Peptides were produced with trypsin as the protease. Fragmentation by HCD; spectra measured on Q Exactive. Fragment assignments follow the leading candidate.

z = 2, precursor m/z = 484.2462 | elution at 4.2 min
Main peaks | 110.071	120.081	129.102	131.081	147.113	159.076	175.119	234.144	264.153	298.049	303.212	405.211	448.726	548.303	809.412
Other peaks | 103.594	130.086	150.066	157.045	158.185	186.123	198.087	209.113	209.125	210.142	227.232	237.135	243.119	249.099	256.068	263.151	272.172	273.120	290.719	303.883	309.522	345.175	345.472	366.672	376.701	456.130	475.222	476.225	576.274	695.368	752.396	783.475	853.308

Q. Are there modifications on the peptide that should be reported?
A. No reportable modification.

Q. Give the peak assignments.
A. y1-H2O+ (129.102) | y8+ (809.412) | y9++ (448.726) | y1+ (147.113) | a2+ (131.081) | y8++ (405.211) | y5+ (548.303) | imm. F (120.081) | b2+ (159.076) | y2+ (234.144) | y7+ (752.396) | y1-NH3+ (130.086) | y6+ (695.368) | y3-H2O+ (345.175) | y7++ (376.701) | b3-H2O+ (198.087) | int(GK) (186.123) | b4+ (273.120)

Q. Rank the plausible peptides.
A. ASGGFGKESK
Confidence: very strong
Lower-ranked matches: nothing close

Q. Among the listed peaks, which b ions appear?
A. b2 and b4.

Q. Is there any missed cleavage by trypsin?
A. 1 missed: after K7.

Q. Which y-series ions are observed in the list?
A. y1, y2, y5, y6, y7, y8 and y9.